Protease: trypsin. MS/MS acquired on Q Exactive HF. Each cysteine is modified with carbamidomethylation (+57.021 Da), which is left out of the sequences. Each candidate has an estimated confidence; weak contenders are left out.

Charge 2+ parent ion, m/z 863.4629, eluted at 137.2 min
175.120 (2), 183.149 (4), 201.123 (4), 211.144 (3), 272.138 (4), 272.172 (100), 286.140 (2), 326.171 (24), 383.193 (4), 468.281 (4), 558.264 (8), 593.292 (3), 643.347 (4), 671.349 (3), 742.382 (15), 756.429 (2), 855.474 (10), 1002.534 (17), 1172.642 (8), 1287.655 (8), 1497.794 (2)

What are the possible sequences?
1) DLPLDGLFIAIGNDPR, confident

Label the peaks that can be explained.
175.120 = y1, 272.172 = y2, 558.264 = y5, 671.349 = y6, 742.382 = y7, 855.474 = y8, 1002.534 = y9, 1172.642 = y11, 1287.655 = y12, 1497.794 = y14, 326.171 = b3, 593.292 = b6-H2O, 201.123 = a2, 183.149 = internal-LP-CO, 211.144 = internal-LP, 286.140 = internal-LDG, 383.193 = internal-PLDG, 643.347 = internal-PLDGLF

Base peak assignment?
The ion y2 gives the peak at m/z 272.172; it corresponds to the last 2 residues (PR), charge 1+.